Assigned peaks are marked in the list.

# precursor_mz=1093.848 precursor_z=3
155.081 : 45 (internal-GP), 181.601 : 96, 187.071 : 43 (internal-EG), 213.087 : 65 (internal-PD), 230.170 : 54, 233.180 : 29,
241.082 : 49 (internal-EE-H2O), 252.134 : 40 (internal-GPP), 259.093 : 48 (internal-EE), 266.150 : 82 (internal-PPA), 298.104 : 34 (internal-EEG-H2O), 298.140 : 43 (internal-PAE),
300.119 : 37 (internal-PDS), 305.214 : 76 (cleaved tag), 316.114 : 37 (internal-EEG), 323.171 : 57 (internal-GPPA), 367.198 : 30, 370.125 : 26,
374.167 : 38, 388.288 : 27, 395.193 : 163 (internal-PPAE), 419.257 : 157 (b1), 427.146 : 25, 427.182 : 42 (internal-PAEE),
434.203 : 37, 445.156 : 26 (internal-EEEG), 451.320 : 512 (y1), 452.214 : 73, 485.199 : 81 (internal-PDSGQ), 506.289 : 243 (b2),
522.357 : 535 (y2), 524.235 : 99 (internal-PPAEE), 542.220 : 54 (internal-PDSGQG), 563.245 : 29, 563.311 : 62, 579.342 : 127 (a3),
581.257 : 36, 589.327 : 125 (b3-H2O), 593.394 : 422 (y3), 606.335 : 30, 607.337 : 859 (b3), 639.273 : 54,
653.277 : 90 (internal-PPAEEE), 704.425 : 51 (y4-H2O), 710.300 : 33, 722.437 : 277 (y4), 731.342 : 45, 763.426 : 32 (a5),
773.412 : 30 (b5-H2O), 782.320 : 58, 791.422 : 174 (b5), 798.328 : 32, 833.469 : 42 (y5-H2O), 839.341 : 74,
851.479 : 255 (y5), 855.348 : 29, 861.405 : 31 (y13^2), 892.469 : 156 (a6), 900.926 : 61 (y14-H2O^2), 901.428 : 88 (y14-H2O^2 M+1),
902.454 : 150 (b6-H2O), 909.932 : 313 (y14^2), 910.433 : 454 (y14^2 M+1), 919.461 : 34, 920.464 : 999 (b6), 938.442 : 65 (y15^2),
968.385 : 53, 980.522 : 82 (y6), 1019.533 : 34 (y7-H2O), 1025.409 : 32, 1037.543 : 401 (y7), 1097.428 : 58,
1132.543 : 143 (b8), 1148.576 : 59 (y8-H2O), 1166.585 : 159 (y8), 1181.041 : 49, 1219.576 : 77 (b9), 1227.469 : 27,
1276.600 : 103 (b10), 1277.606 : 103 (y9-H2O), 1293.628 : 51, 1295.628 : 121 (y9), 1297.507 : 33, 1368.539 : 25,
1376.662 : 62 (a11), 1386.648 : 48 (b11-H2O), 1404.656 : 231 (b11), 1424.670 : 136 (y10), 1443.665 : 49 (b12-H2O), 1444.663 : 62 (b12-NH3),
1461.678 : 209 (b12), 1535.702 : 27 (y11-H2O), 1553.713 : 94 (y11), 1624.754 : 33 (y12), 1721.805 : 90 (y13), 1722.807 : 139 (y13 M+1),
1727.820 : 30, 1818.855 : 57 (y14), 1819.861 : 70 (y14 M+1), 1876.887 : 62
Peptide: [+304.2071]-NSTPSEPDSGQGPPAEEEEGEEEAAK[+304.2071]
Confidence: very high, 99%
Modified residues: a TMTpro tag on the N-terminus and a TMTpro tag on K26
Theoretical neutral mass: 3278.5196 Da
Intensity explained: 88%
Backbone bonds with an ion: 23 of 25
Protein: Hepatoma-derived growth factor (Hdgf, P51859)
Position in protein: 198-223
Species: Mus musculus
Observed mass: 3278.522 Da

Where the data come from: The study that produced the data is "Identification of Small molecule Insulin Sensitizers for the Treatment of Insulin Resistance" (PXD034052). Sample from Mus musculus. The peptides result from digestion with trypsin. The instrument was Orbitrap Eclipse, and the fragmentation method was HCD.